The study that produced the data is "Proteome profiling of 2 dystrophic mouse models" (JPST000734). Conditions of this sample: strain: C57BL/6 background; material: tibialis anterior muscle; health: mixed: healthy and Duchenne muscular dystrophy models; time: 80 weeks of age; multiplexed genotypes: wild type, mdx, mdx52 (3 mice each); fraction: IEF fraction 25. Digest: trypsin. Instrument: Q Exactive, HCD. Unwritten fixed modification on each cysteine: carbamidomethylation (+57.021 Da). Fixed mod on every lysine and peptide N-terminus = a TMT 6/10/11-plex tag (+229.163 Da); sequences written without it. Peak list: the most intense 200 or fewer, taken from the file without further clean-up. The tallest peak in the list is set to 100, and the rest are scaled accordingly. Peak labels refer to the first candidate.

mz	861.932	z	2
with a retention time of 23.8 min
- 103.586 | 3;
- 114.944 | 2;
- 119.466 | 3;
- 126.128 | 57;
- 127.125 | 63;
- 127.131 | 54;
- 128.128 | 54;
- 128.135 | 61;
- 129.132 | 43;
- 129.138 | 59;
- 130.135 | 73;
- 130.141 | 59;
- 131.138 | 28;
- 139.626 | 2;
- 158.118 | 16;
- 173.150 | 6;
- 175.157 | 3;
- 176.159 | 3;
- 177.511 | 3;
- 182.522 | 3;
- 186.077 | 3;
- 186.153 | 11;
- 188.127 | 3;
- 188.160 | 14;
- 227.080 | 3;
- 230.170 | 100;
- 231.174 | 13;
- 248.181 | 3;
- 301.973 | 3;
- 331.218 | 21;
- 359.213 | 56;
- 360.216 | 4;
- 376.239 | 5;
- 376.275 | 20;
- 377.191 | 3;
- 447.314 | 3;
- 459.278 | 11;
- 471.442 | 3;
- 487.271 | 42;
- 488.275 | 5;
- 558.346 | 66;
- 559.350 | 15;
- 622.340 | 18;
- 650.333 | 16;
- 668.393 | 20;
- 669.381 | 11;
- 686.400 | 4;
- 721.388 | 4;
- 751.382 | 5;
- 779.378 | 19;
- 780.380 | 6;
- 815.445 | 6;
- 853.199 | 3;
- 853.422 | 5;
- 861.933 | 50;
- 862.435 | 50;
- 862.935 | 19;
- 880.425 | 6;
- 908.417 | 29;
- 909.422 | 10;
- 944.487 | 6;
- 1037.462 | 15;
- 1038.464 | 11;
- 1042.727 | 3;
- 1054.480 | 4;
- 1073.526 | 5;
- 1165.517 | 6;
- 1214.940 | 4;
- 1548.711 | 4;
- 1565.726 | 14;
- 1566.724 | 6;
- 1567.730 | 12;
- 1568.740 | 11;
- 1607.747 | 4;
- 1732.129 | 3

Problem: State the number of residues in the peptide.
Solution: A total of 10 residues.

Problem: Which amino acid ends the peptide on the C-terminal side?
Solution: Lysine, K.

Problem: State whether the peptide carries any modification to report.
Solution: Yes. To be listed: dehydration on E8.

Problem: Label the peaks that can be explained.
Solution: 376.275 is y1+ +K, 447.314 is y2+ +A, 558.346 is y3+ +E[Dehydrated], 686.400 is y4+ +Q, 815.445 is y5+ +E, 944.487 is y6+ +E, 1073.526 is y7+ +E, 359.213 is b1+ +E, 487.271 is b2+ +Q, 650.333 is b3+ +Y, 779.378 is b4+ +E, 908.417 is b5+ +E, 1037.462 is b6+ +E, 1165.517 is b7+ +Q, 668.393 is y4-H2O+, 669.381 is y4-NH3+, 331.218 is a1+, 459.278 is a2+, 622.340 is a3+, 751.382 is a4+, 880.425 is a5+, 853.422 is p-NH3++, 861.933 is p++, 230.170 is intact tag, 126.128 is tag reporter, 127.125 is tag reporter, 127.131 is tag reporter, 128.128 is tag reporter, 128.135 is tag reporter, 129.132 is tag reporter, 129.138 is tag reporter, 130.135 is tag reporter, 130.141 is tag reporter, 131.138 is tag reporter, 231.174 is intact tag 13C, 360.216 is b1+ 13C, 488.275 is b2+ 13C, 559.350 is y3+ 13C, 780.380 is b4+ 13C, 862.435 is p++ 13C, 862.935 is p++ 13C2, 909.422 is b5+ 13C, 1038.464 is b6+ 13C

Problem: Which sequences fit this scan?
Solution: EQYEEEQE[Dehydrated]AK - highly likely, 90%